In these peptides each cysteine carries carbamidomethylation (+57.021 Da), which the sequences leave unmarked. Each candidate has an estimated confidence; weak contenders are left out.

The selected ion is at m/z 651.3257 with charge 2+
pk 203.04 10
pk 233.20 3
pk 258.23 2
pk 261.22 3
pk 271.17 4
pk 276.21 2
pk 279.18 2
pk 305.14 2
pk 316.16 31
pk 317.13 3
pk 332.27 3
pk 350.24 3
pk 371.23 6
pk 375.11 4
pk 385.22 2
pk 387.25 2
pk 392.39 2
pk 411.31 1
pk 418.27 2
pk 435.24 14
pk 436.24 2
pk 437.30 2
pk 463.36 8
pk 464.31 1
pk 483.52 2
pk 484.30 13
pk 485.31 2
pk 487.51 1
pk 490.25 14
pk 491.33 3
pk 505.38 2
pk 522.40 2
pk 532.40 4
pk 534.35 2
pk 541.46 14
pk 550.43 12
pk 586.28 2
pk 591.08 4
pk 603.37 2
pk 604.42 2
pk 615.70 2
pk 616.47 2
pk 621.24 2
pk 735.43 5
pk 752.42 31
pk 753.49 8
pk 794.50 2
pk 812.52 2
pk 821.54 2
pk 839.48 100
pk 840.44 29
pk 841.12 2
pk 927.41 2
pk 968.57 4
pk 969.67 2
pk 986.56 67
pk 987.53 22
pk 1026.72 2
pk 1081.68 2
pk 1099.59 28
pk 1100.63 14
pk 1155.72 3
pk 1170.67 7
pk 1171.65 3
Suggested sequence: MALFSVYDVEK, 0.99
Modified residues: none | Monoisotopic mass: 1300.6373 Da | Precursor error: -0.4 ppm | Backbone bonds with an ion: 9 of 10 | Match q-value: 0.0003 | From protein: Ribonucleoside-diphosphate reductase (nrdE, Q601P3) | Protein's organism: Mesomycoplasma hyopneumoniae | Stretches of unproven order: V6-Y7
Fragment ions: 203.04 [b(2)+] | 276.21 [y(2)+] | 316.16 [b(3)+] | 375.11 [y(3)+] | 435.24 [a(4)+] | 463.36 [b(4)+] | 464.31 [b(4)+ isotope] | 490.25 [y(4)+] | 491.33 [y(4)+ isotope] | 532.40 [b(5)-H2O+] | 541.46 [y(9)-H2O++] | 550.43 [y(9)++ or b(5)+] | 735.43 [y(6)-NH3+] | 752.42 [y(6)+] | 753.49 [y(6)+ isotope] | 794.50 [b(7)-H2O+] | 839.48 [y(7)+] | 840.44 [y(7)+ isotope] | 927.41 [b(8)+] | 968.57 [y(8)-H2O+] | 969.67 [y(8)-H2O+ isotope] | 986.56 [y(8)+] | 987.53 [y(8)+ isotope] | 1099.59 [y(9)+] | 1100.63 [y(9)+ isotope] | 1155.72 [b(10)+] | 1170.67 [y(10)+] | 1171.65 [y(10)+ isotope]

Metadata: The study covers Mesomycoplasma hyopneumoniae 232 and Mycoplasma feriruminatoris. Conditions of this sample: strain: 232; material: cells; medium: Hayflick medium without glucose with 0.5% sodium pyruvate; time: 48 h growth. Digestion was done with trypsin. MS/MS on LTQ Orbitrap Velos, fragmentation by CID. Low-resolution MS/MS; allow 0.5 m/z on fragment masses.